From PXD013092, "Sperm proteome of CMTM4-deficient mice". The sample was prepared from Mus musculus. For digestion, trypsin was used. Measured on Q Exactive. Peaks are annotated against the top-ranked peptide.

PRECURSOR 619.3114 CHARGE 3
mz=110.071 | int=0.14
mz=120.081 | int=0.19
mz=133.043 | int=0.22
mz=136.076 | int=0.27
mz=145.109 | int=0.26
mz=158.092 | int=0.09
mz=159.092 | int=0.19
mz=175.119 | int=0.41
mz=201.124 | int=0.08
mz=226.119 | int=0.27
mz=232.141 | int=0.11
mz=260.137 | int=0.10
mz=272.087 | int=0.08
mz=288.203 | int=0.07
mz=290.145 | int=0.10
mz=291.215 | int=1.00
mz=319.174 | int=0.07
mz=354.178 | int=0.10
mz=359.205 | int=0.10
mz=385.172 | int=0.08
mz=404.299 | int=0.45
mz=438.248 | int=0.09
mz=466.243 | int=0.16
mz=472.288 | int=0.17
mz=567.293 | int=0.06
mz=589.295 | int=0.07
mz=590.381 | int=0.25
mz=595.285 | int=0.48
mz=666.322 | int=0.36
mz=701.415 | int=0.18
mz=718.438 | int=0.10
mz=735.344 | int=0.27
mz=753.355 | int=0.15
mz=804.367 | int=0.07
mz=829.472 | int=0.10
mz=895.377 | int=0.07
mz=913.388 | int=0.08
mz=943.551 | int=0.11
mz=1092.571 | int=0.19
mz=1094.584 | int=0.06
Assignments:
* 291.215 = y1
* 404.299 = y2
* 590.381 = y3
* 718.438 = y4
* 943.551 = y6
* 232.141 = b1
* 319.174 = b2
* 466.243 = b3
* 595.285 = b4
* 666.322 = b5
* 753.355 = b6
* 913.388 = b7
* 701.415 = y4-NH3
* 829.472 = y5-NH3
* 735.344 = b6-H2O
* 895.377 = b7-H2O
* 438.248 = a3
* 567.293 = a4
* 226.119 = int(PQ)
* 354.178 = int(PQQ)
* 120.081 = imm F
* 133.043 = imm C(cam)
* 159.092 = imm W
* 145.109 = intact tag
Candidate: [iTRAQ4plex]-SSFEASC[Carbamidomethyl]PQQWIK[iTRAQ4plex] (secure)
Molecular formula: C77[13C]6H126N20[15N]2O24S; Calculated monoisotopic mass: 1854.9178 Da; Mass error: -2.9 ppm; Share of listed intensity explained: 72%; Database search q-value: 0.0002; Observed mass: 1854.912 Da; Order not fixed by the main ion series: P8-Q9